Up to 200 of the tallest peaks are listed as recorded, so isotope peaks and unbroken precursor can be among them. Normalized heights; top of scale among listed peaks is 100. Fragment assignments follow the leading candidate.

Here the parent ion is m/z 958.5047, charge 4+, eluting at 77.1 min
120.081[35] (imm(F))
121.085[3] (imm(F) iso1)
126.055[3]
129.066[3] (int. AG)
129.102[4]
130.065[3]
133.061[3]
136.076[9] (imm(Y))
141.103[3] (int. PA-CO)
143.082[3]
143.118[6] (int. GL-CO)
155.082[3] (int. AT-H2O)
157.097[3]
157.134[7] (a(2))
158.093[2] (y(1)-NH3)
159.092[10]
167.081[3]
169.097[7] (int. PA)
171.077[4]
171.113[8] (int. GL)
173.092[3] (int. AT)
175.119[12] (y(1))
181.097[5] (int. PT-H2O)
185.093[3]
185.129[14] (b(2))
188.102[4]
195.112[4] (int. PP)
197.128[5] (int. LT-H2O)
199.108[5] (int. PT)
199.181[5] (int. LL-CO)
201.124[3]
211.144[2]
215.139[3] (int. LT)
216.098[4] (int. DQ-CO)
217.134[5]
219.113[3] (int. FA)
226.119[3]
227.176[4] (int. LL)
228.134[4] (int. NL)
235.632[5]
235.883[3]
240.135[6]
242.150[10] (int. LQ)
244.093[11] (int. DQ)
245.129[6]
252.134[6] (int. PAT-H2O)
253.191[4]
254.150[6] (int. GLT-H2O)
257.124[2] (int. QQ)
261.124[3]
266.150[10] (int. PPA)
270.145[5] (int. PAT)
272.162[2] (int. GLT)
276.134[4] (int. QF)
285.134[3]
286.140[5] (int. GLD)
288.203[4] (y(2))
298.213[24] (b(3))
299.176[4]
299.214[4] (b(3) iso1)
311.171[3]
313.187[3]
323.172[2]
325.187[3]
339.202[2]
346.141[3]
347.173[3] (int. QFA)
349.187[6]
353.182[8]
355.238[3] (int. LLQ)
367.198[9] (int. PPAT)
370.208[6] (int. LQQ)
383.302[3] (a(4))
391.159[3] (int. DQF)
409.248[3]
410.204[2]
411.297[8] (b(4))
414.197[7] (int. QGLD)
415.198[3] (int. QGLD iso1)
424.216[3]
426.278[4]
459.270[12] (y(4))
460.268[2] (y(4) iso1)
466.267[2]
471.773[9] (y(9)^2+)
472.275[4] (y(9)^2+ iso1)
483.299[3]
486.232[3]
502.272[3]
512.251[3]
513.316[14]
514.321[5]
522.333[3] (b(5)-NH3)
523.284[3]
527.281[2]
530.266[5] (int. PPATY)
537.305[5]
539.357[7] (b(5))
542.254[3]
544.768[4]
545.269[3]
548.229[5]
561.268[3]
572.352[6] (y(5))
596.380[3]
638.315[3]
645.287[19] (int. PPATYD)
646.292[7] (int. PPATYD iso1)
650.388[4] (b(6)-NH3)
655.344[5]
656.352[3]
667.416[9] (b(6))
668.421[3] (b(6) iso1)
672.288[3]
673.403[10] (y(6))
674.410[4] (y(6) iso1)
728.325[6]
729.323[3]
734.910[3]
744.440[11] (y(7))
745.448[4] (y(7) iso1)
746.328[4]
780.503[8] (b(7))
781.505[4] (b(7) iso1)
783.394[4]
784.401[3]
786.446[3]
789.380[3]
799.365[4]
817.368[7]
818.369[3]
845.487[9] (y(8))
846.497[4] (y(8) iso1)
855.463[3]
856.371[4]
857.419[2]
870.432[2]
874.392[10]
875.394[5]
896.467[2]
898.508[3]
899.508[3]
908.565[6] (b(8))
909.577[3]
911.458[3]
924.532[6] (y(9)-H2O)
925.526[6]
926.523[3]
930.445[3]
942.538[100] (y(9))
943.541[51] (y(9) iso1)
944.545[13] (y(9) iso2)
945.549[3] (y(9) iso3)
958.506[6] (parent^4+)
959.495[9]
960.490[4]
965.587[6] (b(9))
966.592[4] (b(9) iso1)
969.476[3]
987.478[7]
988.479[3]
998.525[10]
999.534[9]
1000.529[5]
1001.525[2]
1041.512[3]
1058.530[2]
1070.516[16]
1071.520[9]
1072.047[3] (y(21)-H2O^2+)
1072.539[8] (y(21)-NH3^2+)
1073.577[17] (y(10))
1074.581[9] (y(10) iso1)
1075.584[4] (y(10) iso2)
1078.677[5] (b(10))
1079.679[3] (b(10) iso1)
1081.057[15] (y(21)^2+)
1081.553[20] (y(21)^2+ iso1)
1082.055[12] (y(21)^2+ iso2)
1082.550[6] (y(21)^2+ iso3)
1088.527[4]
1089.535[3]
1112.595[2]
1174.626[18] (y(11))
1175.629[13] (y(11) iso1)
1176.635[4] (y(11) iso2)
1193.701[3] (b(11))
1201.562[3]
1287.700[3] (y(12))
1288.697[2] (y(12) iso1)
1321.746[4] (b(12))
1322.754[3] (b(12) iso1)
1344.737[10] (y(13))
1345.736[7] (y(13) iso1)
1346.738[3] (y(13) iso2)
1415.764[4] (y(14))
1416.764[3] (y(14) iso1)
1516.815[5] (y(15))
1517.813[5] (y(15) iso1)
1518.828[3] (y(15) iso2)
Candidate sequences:
* ALLLQQLQGLDQFAMPPATYDTAGLTMPTATLGNLR | 99%
Mods: none | Calculated mass: 3829.9747 Da | Share of listed intensity explained: 68% | Bond coverage: 26 of 35 | Precursor neutral mass: 3829.990 Da

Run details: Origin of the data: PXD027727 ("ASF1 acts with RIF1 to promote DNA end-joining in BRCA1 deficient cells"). The material is from Homo sapiens. Experimental condition: strain: HEK293T; material: cells; genotype: overexpression of SFB-tagged ASF1A; treatment: bait: SFB-ASF1A; extract: tandem affinity purification. Cleavage enzyme: trypsin. Tandem mass spectra were obtained on Q Exactive HF by means of HCD fragmentation.